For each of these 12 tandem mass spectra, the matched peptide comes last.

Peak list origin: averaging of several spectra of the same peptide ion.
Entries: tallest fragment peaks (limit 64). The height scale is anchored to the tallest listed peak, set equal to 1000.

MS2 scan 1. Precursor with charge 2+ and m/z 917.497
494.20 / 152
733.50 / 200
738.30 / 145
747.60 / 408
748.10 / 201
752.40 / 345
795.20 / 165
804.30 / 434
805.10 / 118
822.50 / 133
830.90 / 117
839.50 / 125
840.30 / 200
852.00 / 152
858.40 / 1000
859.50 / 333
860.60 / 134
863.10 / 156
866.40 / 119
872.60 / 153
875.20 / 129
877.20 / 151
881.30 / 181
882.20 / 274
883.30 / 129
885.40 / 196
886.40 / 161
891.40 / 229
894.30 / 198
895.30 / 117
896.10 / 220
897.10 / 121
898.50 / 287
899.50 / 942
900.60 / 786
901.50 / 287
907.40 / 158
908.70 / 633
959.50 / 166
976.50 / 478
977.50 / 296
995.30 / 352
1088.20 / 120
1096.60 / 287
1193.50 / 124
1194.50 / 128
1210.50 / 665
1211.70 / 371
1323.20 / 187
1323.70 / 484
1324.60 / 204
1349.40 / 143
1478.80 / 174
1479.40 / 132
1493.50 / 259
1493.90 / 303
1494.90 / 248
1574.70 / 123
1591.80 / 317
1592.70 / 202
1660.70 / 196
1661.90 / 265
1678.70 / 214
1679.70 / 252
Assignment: NLIGLINTHPYLELSH (prob. 0.99)
Calculated monoisotopic mass: 1832.9785 Da | Intensity explained: 54% | From protein: Protein arg11, mitochondrial (arg11, P31318) | Protein positions: 585-600
Peak labels: 858.40 -> y7, 995.30 -> y8, 1096.60 -> y9, 1210.50 -> y10, 1323.70 -> y11, 1493.90 -> y13, 747.60 -> y13^2+, 804.30 -> y14^2+, 738.30 -> b7, 839.50 -> b8, 976.50 -> b9, 1478.80 -> b13, 1591.80 -> b14, 1678.70 -> b15, 1193.50 -> y10-NH3, 494.20 -> b5-NH3, 822.50 -> b8-NH3, 959.50 -> b9-NH3, 1574.70 -> b14-NH3, 1661.90 -> b15-NH3, 840.30 -> y7-H2O or b15^2+, 908.70 -> parent-H2O^2+, 859.50 -> y7 M+1, 977.50 -> b9 M+1, 1211.70 -> y10 M+1, 1324.60 -> y11 M+1, 1494.90 -> y13 M+1, 1592.70 -> b14 M+1, 1679.70 -> b15 M+1

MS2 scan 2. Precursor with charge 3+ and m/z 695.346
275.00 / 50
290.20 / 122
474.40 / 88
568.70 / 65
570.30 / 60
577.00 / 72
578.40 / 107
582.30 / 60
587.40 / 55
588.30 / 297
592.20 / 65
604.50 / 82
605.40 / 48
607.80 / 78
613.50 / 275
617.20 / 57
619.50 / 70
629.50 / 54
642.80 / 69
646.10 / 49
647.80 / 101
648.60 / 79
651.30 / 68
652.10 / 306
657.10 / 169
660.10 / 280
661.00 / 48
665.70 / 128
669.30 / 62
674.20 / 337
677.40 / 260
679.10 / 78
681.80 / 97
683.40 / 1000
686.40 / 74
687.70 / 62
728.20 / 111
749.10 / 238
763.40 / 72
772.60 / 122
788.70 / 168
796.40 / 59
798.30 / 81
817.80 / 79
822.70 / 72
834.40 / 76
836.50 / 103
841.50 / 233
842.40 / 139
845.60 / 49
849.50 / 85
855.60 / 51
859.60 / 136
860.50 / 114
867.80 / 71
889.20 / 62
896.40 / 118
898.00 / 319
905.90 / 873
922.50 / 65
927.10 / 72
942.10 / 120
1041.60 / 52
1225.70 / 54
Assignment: NC[Carbamidomethyl]AFVNFTSLASAINAIDR (prob. 0.99)
Calculated monoisotopic mass: 2083.0157 Da | Intensity explained: 51% | From protein: Negative regulator of differentiation 1 (nrd1, Q09702) | Protein positions: 450-468
Peak labels: 290.20 -> y2, 474.40 -> y4, 588.30 -> y5, 772.60 -> y7, 859.60 -> y8, 905.90 -> y17^2+, 275.00 -> b2, 592.20 -> b5, 1041.60 -> b9, 1225.70 -> b11, 613.50 -> b11^2+, 657.10 -> b12^2+, 749.10 -> b14^2+, 898.00 -> b17^2+, 570.30 -> y5-H2O, 836.50 -> b7-NH3, 604.50 -> b11-H2O^2+, 647.80 -> b12-H2O^2+, 889.20 -> b17-H2O^2+, 683.40 -> b13-H2O^2+ or y6-H2O, 841.50 -> b16^2+ or y8-H2O

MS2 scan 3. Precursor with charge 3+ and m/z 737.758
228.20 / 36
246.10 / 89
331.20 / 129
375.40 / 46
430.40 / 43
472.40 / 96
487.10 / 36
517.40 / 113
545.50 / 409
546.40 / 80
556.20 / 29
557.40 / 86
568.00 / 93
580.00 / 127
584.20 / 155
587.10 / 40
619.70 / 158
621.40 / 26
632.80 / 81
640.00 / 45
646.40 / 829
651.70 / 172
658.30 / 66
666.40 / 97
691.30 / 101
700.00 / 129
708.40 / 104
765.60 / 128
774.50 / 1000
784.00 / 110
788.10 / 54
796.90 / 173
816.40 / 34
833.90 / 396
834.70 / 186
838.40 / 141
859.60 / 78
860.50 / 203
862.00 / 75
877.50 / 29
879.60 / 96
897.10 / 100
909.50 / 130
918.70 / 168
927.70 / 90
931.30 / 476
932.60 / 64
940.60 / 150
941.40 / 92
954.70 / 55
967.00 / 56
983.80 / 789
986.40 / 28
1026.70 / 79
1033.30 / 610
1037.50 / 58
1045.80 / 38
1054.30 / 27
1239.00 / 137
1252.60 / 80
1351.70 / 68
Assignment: LDTANANIQLLALTLTDAIVK (prob. 0.90)
Calculated monoisotopic mass: 2210.2522 Da | Intensity explained: 55% | From protein: Class E vacuolar protein-sorting machinery protein hse1 (hse1, O74749) | Protein positions: 55-75
Peak labels: 246.10 -> y2, 430.40 -> y4, 545.50 -> y5, 646.40 -> y6, 860.50 -> y8, 700.00 -> y13^2+, 584.20 -> b11^2+, 619.70 -> b12^2+, 1351.70 -> b13, 833.90 -> b16^2+, 983.80 -> b19^2+, 1033.30 -> b20^2+, 228.20 -> y2-H2O, 897.10 -> y17-H2O^2+, 932.60 -> y18-H2O^2+, 1037.50 -> b10-NH3, 774.50 -> b15-H2O^2+, 546.40 -> y5 M+1

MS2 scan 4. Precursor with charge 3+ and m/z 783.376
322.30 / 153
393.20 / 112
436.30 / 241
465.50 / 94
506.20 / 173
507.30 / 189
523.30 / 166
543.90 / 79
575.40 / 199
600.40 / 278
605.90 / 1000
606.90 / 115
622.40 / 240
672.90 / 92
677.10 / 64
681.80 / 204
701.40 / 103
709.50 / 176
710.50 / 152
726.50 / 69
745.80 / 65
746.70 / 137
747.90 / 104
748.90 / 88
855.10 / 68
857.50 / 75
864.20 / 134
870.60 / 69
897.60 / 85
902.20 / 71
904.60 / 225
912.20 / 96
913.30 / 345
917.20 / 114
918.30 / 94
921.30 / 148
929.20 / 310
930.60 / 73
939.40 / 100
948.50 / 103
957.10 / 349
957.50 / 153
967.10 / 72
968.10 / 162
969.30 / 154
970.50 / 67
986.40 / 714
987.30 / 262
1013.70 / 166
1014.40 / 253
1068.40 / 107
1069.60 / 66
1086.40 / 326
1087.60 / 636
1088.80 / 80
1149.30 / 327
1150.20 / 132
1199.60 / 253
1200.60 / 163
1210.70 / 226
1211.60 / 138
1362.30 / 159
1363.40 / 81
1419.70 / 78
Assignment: QPLAIGGSGSAFIYGFC[Carbamidomethyl]DANFR (prob. 0.90)
Calculated monoisotopic mass: 2347.1056 Da | Intensity explained: 61% | From protein: Probable proteasome subunit beta type-1 (pre3, O43063) | Protein positions: 147-168
Peak labels: 322.30 -> y2, 436.30 -> y3, 507.30 -> y4, 622.40 -> y5, 929.20 -> y7, 465.50 -> y7^2+, 986.40 -> y8, 1149.30 -> y9, 575.40 -> y9^2+, 913.30 -> y17^2+, 523.30 -> b5, 939.40 -> b11, 1086.40 -> b12, 543.90 -> b12^2+, 1199.60 -> b13, 600.40 -> b13^2+, 681.80 -> b14^2+, 1419.70 -> b15, 864.20 -> b17^2+, 957.10 -> b19^2+, 1014.40 -> b20^2+, 1087.60 -> b21^2+, 904.60 -> y17-H2O^2+, 393.20 -> b4-NH3, 506.20 -> b5-NH3, 672.90 -> b14-H2O^2+, 701.40 -> b15-H2O^2+, 855.10 -> b17-H2O^2+, 987.30 -> y8 M+1, 1150.20 -> y9 M+1, 1200.60 -> b13 M+1

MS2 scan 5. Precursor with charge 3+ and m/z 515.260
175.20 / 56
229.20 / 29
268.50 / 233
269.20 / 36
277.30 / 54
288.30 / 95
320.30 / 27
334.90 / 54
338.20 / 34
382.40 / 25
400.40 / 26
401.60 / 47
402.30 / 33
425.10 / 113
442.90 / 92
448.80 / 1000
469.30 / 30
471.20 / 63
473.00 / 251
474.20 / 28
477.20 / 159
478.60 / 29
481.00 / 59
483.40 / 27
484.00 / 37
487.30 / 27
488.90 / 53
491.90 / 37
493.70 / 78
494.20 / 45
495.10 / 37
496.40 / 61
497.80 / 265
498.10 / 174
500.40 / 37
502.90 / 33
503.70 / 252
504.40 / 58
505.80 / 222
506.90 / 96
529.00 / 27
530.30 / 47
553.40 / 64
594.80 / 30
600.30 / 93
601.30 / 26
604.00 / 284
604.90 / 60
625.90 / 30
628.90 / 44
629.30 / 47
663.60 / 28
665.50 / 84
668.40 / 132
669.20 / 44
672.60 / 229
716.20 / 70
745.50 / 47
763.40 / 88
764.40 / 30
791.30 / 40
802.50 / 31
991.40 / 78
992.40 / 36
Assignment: LSHFDYLDQHIR (prob. 0.99)
Calculated monoisotopic mass: 1542.7579 Da | Intensity explained: 46% | From protein: SWI/SNF and RSC complexes subunit ssr1 (ssr1, O13788) | Protein positions: 452-463
Peak labels: 175.20 -> y1, 288.30 -> y2, 553.40 -> y4, 668.40 -> y5, 473.00 -> y7^2+, 530.30 -> y8^2+, 604.00 -> y9^2+, 672.60 -> y10^2+, 448.80 -> y10^3+, 338.20 -> b3, 600.30 -> b5, 763.40 -> b6, 991.40 -> b8, 496.40 -> b8^2+, 628.90 -> b10^2+, 320.30 -> b3-H2O, 601.30 -> b5 M+1, 764.40 -> b6 M+1, 992.40 -> b8 M+1

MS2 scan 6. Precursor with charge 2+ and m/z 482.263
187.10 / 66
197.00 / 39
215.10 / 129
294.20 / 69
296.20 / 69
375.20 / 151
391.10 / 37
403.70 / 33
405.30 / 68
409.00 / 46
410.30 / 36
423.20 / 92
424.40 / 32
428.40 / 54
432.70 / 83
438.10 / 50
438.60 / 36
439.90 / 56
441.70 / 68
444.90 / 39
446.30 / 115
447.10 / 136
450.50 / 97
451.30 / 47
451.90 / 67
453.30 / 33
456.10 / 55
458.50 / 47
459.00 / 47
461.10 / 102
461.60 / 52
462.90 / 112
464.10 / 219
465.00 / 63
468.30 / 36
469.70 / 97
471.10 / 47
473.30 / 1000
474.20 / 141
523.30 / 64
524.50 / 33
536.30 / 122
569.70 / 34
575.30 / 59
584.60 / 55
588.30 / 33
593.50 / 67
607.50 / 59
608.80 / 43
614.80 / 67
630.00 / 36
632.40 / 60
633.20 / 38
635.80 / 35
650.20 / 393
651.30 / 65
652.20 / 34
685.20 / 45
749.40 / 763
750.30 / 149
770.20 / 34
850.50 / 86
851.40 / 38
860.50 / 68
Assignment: LTVNLEM[Oxidation]K (prob. 0.99)
Calculated monoisotopic mass: 962.5107 Da | Intensity explained: 55% | From protein: Nucleoporin nup186 (nup186, P78847) | Protein positions: 705-712
Peak labels: 294.20 -> y2, 423.20 -> y3, 536.30 -> y4, 650.20 -> y5, 749.40 -> y6, 375.20 -> y6^2+, 850.50 -> y7, 215.10 -> b2, 428.40 -> b4, 632.40 -> y5-H2O, 296.20 -> b3-H2O, 410.30 -> b4-H2O, 523.30 -> b5-H2O, 187.10 -> a2, 473.30 -> parent-H2O^2+, 424.40 -> y3 M+1, 651.30 -> y5 M+1, 750.30 -> y6 M+1, 851.40 -> y7 M+1

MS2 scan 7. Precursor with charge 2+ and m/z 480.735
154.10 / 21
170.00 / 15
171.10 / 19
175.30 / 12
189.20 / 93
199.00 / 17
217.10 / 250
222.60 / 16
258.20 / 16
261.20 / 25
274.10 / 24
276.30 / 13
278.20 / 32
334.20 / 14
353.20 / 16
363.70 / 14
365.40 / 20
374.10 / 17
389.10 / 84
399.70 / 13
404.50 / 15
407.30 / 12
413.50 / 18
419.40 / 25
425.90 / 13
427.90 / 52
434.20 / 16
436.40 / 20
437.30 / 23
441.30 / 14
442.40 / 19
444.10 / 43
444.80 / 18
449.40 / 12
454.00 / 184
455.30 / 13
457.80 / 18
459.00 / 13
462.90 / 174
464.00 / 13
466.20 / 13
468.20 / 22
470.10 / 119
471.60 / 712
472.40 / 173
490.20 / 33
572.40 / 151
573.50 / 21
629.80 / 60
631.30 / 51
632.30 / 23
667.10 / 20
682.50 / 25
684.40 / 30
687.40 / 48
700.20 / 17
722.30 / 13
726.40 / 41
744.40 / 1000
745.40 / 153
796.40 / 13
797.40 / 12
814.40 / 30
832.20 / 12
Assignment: SEGDTPLNK (prob. 0.99)
Calculated monoisotopic mass: 959.4560 Da | Intensity explained: 63% | From protein: Dolichyl-phosphate-mannose--protein mannosyltransferase 1 (ogm1, O13898) | Protein positions: 753-761
Peak labels: 261.20 -> y2, 572.40 -> y5, 687.40 -> y6, 744.40 -> y7, 437.30 -> y8^2+, 217.10 -> b2, 274.10 -> b3, 389.10 -> b4, 490.20 -> b5, 814.40 -> b8, 726.40 -> y7-H2O, 189.20 -> a2, 471.60 -> parent-H2O^2+, 573.50 -> y5 M+1, 745.40 -> y7 M+1

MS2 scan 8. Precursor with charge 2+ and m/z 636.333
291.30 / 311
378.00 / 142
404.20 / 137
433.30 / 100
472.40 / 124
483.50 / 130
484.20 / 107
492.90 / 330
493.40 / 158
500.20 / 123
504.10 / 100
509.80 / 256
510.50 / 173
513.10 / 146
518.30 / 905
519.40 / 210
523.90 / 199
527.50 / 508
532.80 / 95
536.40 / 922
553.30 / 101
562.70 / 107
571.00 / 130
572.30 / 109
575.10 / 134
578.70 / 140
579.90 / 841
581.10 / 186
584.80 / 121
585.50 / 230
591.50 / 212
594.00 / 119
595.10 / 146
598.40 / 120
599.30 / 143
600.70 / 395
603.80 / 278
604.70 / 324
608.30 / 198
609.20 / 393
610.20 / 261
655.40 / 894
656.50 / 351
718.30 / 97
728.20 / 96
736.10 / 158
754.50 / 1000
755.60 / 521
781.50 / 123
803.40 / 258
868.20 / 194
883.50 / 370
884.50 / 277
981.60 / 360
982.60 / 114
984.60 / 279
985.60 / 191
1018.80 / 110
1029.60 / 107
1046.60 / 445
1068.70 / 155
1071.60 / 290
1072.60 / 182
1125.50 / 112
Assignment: LSSTEVHNISGK (prob. 0.99)
Calculated monoisotopic mass: 1270.6517 Da | Intensity explained: 52% | From protein: Protein arginine N-methyltransferase skb1 (skb1, P78963) | Protein positions: 607-618
Peak labels: 291.30 -> y3, 404.20 -> y4, 655.40 -> y6, 754.50 -> y7, 883.50 -> y8, 984.60 -> y9, 492.90 -> y9^2+, 1071.60 -> y10, 536.40 -> y10^2+, 579.90 -> y11^2+, 981.60 -> b9, 1068.70 -> b10, 500.20 -> b5-H2O, 599.30 -> b6-H2O, 378.00 -> y7^2+ or b7^2+, 518.30 -> b5 or y5, 656.50 -> y6 M+1, 755.60 -> y7 M+1, 982.60 -> b9 M+1, 985.60 -> y9 M+1, 1072.60 -> y10 M+1

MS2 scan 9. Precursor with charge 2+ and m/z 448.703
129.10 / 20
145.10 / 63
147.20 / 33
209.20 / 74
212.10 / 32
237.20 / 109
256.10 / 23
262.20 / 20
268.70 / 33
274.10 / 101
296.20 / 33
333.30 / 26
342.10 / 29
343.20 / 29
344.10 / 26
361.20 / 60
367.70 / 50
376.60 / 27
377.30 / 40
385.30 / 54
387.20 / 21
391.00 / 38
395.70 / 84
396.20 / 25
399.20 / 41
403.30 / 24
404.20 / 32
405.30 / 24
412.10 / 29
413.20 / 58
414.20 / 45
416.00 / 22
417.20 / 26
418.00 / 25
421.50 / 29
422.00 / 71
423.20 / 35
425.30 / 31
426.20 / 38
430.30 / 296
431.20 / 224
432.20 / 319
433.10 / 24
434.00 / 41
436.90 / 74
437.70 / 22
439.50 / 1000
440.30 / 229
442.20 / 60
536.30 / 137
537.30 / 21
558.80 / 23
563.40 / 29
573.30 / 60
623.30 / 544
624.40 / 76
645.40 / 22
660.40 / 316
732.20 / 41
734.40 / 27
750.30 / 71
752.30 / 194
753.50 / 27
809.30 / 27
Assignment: SGESPYEK (prob. 0.99)
Calculated monoisotopic mass: 895.3923 Da | Intensity explained: 50% | From protein: Pre-mRNA-processing factor 39 (prp39, O74970) | Protein positions: 584-591
Peak labels: 147.20 -> y1, 536.30 -> y4, 623.30 -> y5, 752.30 -> y6, 809.30 -> y7, 145.10 -> b2, 274.10 -> b3, 361.20 -> b4, 750.30 -> b7, 129.10 -> y1-H2O, 734.40 -> y6-H2O, 256.10 -> b3-H2O, 343.20 -> b4-H2O, 732.20 -> b7-H2O, 430.30 -> a5, 439.50 -> parent-H2O^2+, 537.30 -> y4 M+1, 624.40 -> y5 M+1

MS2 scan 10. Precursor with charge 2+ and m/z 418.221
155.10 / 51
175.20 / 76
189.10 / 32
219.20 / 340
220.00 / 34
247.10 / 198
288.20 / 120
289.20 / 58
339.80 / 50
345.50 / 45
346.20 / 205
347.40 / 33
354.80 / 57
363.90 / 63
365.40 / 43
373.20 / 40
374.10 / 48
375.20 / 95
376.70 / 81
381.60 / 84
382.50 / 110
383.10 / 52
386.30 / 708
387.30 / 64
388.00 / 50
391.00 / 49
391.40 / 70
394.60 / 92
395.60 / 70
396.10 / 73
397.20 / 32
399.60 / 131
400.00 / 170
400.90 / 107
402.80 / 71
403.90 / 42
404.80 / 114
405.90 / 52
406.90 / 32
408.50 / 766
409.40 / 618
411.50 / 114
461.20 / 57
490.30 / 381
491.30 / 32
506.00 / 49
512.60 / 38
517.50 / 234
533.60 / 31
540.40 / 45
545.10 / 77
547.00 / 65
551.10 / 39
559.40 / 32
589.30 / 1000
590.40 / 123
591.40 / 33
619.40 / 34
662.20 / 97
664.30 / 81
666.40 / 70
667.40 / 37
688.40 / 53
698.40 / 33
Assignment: M[Oxidation]VVDSIR (prob. 0.99)
Calculated monoisotopic mass: 834.4269 Da | Intensity explained: 34% | From protein: 2-hydroxyacyl-CoA lyase (hac1, Q9Y7M1) | Protein positions: 135-141
Peak labels: 175.20 -> y1, 288.20 -> y2, 375.20 -> y3, 490.30 -> y4, 589.30 -> y5, 688.40 -> y6, 247.10 -> b2, 346.20 -> b3, 461.20 -> b4, 219.20 -> a2, 491.30 -> y4 M+1, 590.40 -> y5 M+1

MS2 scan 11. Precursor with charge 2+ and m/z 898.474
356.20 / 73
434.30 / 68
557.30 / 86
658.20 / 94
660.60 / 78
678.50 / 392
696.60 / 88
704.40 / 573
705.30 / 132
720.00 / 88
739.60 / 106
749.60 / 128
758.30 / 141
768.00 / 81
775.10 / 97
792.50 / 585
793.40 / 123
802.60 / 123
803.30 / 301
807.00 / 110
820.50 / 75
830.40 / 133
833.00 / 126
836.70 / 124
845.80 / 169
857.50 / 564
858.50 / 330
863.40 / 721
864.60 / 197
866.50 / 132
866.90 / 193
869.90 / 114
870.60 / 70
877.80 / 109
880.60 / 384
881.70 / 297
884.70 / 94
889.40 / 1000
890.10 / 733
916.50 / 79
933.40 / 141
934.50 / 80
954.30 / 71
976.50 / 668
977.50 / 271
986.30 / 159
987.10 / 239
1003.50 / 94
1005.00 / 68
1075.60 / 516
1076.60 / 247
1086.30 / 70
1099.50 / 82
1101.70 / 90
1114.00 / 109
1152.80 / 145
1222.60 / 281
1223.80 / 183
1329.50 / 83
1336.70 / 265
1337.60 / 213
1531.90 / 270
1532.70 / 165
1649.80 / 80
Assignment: QM[Oxidation]ALNFVIANPFTSVK (prob. 0.99)
Calculated monoisotopic mass: 1794.9338 Da | Intensity explained: 46% | From protein: Phosphatidylinositol 4-kinase stt4 (stt4, Q9USR3) | Protein positions: 1344-1359
Peak labels: 434.30 -> y4, 678.50 -> y6, 792.50 -> y7, 863.40 -> y8, 976.50 -> y9, 1075.60 -> y10, 1222.60 -> y11, 1336.70 -> y12, 820.50 -> b7, 933.40 -> b8, 557.30 -> b5-NH3, 803.30 -> b7-NH3, 916.50 -> b8-NH3, 889.40 -> parent-H2O^2+, 793.40 -> y7 M+1, 864.60 -> y8 M+1, 934.50 -> b8 M+1, 977.50 -> y9 M+1, 1076.60 -> y10 M+1, 1337.60 -> y12 M+1

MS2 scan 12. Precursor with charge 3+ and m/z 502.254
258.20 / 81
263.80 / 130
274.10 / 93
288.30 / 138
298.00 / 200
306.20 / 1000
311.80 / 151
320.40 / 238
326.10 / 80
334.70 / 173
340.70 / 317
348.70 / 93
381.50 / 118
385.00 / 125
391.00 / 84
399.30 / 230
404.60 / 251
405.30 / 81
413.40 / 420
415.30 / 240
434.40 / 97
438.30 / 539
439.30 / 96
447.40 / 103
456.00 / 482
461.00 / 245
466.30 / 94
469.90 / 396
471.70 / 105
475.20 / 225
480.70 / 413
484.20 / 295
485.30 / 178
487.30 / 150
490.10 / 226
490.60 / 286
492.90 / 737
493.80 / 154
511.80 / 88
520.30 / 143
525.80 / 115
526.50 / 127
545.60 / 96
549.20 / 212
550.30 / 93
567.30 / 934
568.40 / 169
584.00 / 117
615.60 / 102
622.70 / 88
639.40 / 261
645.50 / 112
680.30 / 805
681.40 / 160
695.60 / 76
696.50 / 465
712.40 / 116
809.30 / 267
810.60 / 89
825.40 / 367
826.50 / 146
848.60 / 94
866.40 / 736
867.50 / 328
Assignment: LM[Oxidation]HQIGEIEYQK (prob. 0.99)
Calculated monoisotopic mass: 1503.7392 Da | Intensity explained: 48% | From protein: Structural maintenance of chromosomes protein 1 (psm1, O94383) | Protein positions: 687-698
Peak labels: 438.30 -> y3, 567.30 -> y4, 680.30 -> y5, 340.70 -> y5^2+, 809.30 -> y6, 405.30 -> y6^2+, 866.40 -> y7, 490.60 -> y8^2+, 263.80 -> b4^2+, 639.40 -> b5, 320.40 -> b5^2+, 348.70 -> b6^2+, 825.40 -> b7, 413.40 -> b7^2+, 469.90 -> b8^2+, 258.20 -> y2-NH3, 696.50 -> y11^2+ or b6, 439.30 -> y3 M+1, 568.40 -> y4 M+1, 681.40 -> y5 M+1, 826.50 -> b7 M+1, 867.50 -> y7 M+1

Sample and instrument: Taxon: Schizosaccharomyces pombe. The data were collected using CID fragmentation. Fragments were measured at unit resolution, so match them within 0.5 m/z.